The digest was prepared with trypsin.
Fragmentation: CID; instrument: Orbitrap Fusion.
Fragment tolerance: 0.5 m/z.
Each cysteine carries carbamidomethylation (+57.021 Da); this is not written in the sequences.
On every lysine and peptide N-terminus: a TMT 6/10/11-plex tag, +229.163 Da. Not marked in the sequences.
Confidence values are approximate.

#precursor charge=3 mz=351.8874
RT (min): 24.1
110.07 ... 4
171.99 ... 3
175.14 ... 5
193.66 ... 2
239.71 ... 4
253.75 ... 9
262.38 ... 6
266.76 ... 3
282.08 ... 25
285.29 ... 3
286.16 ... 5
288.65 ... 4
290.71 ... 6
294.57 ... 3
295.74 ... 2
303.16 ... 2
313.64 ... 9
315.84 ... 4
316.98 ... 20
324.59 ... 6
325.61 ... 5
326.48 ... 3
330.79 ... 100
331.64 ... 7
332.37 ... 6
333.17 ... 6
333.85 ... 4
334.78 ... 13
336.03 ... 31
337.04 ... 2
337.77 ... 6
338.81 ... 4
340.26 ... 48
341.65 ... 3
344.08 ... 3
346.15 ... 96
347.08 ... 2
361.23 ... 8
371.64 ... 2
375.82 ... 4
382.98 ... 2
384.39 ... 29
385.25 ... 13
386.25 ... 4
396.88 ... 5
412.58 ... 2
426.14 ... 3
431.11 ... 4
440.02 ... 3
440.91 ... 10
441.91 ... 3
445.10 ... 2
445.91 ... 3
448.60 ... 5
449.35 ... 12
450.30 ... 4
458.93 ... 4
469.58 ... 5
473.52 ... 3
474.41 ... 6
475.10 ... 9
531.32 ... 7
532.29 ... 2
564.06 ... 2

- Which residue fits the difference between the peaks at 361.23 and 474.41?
  The match is leucine or isoleucine (L/I): gap 113.18, residue mass 113.08.

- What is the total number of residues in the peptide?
  7 amino acid residues.

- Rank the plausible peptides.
  RHGIVSR 0.95

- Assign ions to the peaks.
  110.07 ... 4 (immonium H)
171.99 ... 3 (?)
175.14 ... 5 (y1+)
193.66 ... 2 (?)
239.71 ... 4 (?)
253.75 ... 9 (?)
262.38 ... 6 (?)
266.76 ... 3 (?)
282.08 ... 25 (?)
285.29 ... 3 (?)
286.16 ... 5 (?)
288.65 ... 4 (?)
290.71 ... 6 (?)
294.57 ... 3 (?)
295.74 ... 2 (?)
303.16 ... 2 (?)
313.64 ... 9 (?)
315.84 ... 4 (?)
316.98 ... 20 (?)
324.59 ... 6 (?)
325.61 ... 5 (?)
326.48 ... 3 (?)
330.79 ... 100 (?)
331.64 ... 7 (?)
332.37 ... 6 (?)
333.17 ... 6 (?)
333.85 ... 4 (?)
334.78 ... 13 (y6++)
336.03 ... 31 (?)
337.04 ... 2 (?)
337.77 ... 6 (?)
338.81 ... 4 (?)
340.26 ... 48 (?)
341.65 ... 3 (?)
344.08 ... 3 (?)
346.15 ... 96 (parent-H2O+++)
347.08 ... 2 (?)
361.23 ... 8 (y3+)
371.64 ... 2 (?)
375.82 ... 4 (?)
382.98 ... 2 (?)
384.39 ... 29 (?)
385.25 ... 13 (?)
386.25 ... 4 (?)
396.88 ... 5 (?)
412.58 ... 2 (?)
426.14 ... 3 (?)
431.11 ... 4 (?)
440.02 ... 3 (?)
440.91 ... 10 (?)
441.91 ... 3 (?)
445.10 ... 2 (?)
445.91 ... 3 (?)
448.60 ... 5 (?)
449.35 ... 12 (?)
450.30 ... 4 (?)
458.93 ... 4 (?)
469.58 ... 5 (?)
473.52 ... 3 (?)
474.41 ... 6 (y4+)
475.10 ... 9 (?)
531.32 ... 7 (y5+)
532.29 ... 2 (y5+ isotope)
564.06 ... 2 (?)

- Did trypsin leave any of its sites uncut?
  The sequence shows 1: after R1.

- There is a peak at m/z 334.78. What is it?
  m/z: 334.78 | Ion: y6++ | Description: the last 6 residues (HGIVSR), charge 2+